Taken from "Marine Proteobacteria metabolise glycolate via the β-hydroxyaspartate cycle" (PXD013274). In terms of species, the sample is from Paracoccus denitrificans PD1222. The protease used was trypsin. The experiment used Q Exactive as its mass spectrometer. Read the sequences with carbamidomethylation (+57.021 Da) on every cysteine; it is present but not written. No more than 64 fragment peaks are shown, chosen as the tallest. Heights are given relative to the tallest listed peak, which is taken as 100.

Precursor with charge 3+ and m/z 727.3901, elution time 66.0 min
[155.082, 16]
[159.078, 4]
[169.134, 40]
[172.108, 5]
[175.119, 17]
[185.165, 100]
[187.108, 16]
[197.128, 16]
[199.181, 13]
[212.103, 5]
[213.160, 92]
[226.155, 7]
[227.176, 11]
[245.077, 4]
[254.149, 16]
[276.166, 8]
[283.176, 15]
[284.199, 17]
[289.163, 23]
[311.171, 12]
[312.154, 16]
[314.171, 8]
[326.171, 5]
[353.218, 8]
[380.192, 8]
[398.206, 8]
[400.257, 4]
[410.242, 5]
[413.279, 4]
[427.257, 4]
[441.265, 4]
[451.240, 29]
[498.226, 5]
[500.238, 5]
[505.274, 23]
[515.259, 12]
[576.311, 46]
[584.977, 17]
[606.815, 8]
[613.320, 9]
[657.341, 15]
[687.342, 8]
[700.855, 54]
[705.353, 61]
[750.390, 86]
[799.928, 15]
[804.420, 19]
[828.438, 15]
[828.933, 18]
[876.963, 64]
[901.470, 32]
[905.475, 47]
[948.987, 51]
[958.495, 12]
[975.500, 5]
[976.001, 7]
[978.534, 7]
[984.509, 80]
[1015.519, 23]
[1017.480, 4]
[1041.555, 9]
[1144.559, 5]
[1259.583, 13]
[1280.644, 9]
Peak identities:
- a2, 185.165
- b2, 213.160
- y14(2+), 750.390
- y20(2+), 984.509
- y17(2+), 876.963
- y13(2+), 700.855
- y19(2+), 948.987
- y18(2+), 905.475
- y2, 289.163
- y16(2+) iso1, 828.933
- b3, 284.199
- y1, 175.119
- internal-PGV, 254.149
- internal-VS, 187.108
- internal-GP, 155.082
- y16(2+), 828.438
- y15(2+), 799.928
- y12(2+), 657.341
- internal-GPGV, 311.171
- y4, 515.259
- y8, 1041.555
- b4-H2O, 353.218
- y11(2+), 606.815
- y20-NH3(2+), 976.001
- y4-NH3, 498.226
- internal-GPG, 212.103
- b5-H2O, 410.242
- y20-H2O(2+), 975.500
- internal-AS, 159.078
Hits:
1. VLASGPGVVSTGGGAWLRPENR (firm)
Elemental formula: C95H154N30O29 | Calculated mass: 2179.1498 Da | Mass error: -0.6 ppm | Intensity explained: 62% | Bond coverage: 14 of 21 | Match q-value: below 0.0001 | From protein: Shikimate kinase (aroK, A1B1J3) | Protein positions: 68-89